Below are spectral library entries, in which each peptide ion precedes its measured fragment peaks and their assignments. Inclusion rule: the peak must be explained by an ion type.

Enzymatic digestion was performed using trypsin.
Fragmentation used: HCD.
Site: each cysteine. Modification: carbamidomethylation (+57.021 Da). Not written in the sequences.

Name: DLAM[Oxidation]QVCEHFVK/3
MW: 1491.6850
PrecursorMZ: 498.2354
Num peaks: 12
147.113 23 y1
197.127 4 y3^2
201.123 100 a2
229.118 18 b2
300.154 4 b3
347.139 4 int. AM[Oxidation]Q
410.197 4 y6^2
515.247 4 y8-17^2
819.389 21 y6
918.442 9 y7
1029.479 6 y8-17
1046.515 18 y8
ID confidence: 99%

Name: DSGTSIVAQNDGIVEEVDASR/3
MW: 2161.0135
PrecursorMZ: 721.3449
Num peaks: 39
158.093 3 y1-17
173.128 3 int. SI-28
175.071 2 a2
175.119 10 y1
185.056 3 b2-18
200.102 9 int. AQ
201.123 17 int. SI
203.066 7 b2
229.118 19 int. VE
230.077 8 int. ND
241.081 2 int. EE-18
259.093 5 int. EE
262.151 6 y2
287.099 5 int. NDG
333.188 38 y3
343.124 3 b4-18
358.163 6 int. VEE
361.137 9 b4
400.182 2 int. NDGI
430.155 9 b5-18
448.216 33 y4
543.242 16 b6-18
547.284 37 y5
561.255 7 b6
642.312 8 b7-18
658.318 5 y6-18
660.321 12 b7
676.325 61 y6
713.348 3 b8-18
787.359 10 y7-18
805.368 87 y7
841.403 3 b9-18
904.436 100 y8
1074.540 15 y10
1127.496 3 b12-18
1128.490 6 b12-17
1145.501 10 b12
1189.579 9 y11
1303.611 10 y12
ID confidence: 99%